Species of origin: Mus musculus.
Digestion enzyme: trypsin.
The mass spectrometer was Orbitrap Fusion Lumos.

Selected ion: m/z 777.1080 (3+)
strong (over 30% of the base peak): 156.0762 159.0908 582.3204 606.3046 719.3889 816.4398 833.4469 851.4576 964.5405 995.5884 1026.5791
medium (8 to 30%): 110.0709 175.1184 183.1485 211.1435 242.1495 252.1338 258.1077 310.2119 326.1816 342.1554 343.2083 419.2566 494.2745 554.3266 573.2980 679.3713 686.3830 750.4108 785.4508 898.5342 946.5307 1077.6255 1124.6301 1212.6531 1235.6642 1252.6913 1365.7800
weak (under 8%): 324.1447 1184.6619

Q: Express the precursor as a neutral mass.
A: 2328.302 Da, calculated as (m/z − 1.00728) × 3.

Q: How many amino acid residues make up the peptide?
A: Its length is 18 residues.

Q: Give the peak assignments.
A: y1 +R (175.12); y3 +PA (343.21); y5 +TE (573.30); y6 +L (686.38); y7 +V (785.45); y8 +L (898.53); y9 +P (995.59); y10 +E (1124.63); y11 +Q (1252.69); y12 +I (1365.78); b1 +[TMTpro]-N (419.26); b2 +Y (582.32); b3 +P (679.37); b4 +A (750.41); b5 +T (851.46); b6 +I (964.54); b7 +I (1077.63); y3-NH3 (326.18); y11-NH3 (1235.66); b5-H2O (833.45); b6-H2O (946.53); a2 (554.33); int. PL-CO (183.15); int. PL (211.14); int. IQ (242.15); int. QE (258.11); int. PLV (310.21)

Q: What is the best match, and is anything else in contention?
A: {"[TMTpro]-NYPATIIQEPLVLTEPAR": "99%"}

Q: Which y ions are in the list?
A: y1, y3, y5, y6, y7, y8, y9, y10, y11 and y12.